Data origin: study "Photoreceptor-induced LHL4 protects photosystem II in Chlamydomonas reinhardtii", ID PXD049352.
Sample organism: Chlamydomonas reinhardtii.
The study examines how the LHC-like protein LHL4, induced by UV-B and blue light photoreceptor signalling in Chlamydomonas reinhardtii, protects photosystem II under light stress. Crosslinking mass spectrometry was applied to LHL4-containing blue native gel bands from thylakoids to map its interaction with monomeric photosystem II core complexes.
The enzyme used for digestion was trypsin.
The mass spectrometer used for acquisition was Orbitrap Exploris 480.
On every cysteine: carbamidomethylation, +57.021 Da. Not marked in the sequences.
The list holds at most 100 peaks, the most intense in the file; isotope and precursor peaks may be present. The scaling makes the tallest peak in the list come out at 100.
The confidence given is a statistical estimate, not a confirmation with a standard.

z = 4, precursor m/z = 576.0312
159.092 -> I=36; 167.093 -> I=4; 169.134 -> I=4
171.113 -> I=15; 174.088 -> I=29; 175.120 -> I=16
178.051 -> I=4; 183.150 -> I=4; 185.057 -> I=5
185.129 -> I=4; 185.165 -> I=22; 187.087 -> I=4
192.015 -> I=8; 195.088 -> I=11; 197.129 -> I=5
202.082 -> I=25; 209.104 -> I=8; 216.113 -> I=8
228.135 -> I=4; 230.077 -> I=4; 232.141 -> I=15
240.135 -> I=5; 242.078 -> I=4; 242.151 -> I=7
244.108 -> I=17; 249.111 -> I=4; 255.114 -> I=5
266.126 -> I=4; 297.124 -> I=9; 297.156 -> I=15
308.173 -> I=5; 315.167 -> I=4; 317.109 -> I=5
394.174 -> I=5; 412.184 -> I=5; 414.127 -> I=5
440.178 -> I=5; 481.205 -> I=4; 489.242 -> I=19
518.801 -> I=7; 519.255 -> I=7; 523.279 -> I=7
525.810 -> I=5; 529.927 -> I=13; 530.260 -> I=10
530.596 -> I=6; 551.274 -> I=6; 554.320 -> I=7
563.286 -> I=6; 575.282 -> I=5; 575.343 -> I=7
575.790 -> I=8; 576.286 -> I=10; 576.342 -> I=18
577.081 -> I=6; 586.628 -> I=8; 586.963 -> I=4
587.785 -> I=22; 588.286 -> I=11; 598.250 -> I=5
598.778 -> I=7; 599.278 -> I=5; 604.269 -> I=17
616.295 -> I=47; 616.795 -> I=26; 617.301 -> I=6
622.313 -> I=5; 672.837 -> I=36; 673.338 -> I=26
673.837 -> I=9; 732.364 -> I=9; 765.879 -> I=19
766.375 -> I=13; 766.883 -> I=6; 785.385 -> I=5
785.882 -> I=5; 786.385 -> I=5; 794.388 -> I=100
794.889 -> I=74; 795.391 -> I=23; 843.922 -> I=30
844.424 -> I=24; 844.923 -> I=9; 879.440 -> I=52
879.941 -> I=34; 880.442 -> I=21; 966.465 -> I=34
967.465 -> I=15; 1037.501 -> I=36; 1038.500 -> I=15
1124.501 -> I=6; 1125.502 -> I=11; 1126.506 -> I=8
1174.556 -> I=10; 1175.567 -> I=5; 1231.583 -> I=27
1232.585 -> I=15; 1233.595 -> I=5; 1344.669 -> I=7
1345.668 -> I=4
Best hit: NSGDGIAVGWLGHASFKDQEGR [0.99]
Mods: none
Molecular formula: C99H149N31O33
Precursor mass error: +1.0 ppm
Cleavages seen: 16 of 21
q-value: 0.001
From protein: Photosystem II CP47 reaction center protein (psbB, P37255)
Organism: Chlamydomonas reinhardtii
Termini: one end was not made by the enzyme
Stretches of unproven order: N1-S2, G3-I6, Q19-E20
Identified fragments: [(159.092, "imm(W)"), (167.093, "int. GH-CO"), (171.113, "int. GI"), (174.088, "a2"), (175.120, "y1"), (185.057, "b2-NH3"), (185.129, "int. IA"), (195.088, "int. GH"), (202.082, "b2"), (209.104, "int. HA"), (216.113, "int. GW-CO"), (228.135, "int. AVG"), (230.077, "int. GDG"), (232.141, "y2"), (242.078, "b3-NH3"), (242.151, "int. GIA"), (244.108, "int. GW"), (266.126, "int. GHA"), (308.173, "int. LGH"), (317.109, "int. SGDG"), (414.127, "b5-NH3"), (489.242, "y4"), (519.255, "y9++"), (529.927, "y14+++"), (530.260, "y14+++ iso1"), (530.596, "y14+++ iso2"), (586.628, "y16+++"), (586.963, "y16+++ iso1"), (587.785, "y10++"), (588.286, "y10++ iso1"), (598.250, "b7-NH3"), (604.269, "y5"), (616.295, "y11++"), (616.795, "y11++ iso1"), (617.301, "y11++ iso2"), (672.837, "y12++"), (673.338, "y12++ iso1"), (673.837, "y12++ iso2"), (732.364, "y6"), (765.879, "y13++"), (766.375, "y13++ iso1"), (766.883, "y13++ iso2"), (794.388, "y14++"), (794.889, "y14++ iso1"), (795.391, "y14++ iso2"), (843.922, "y15++"), (844.424, "y15++ iso1"), (844.923, "y15++ iso2"), (879.440, "y7"), (880.442, "y7 iso1"), (966.465, "y8"), (967.465, "y8 iso1"), (1037.501, "y9"), (1038.500, "y9 iso1"), (1174.556, "y10"), (1175.567, "y10 iso1"), (1231.583, "y11"), (1232.585, "y11 iso1"), (1233.595, "y11 iso2"), (1344.669, "y12"), (1345.668, "y12 iso1")]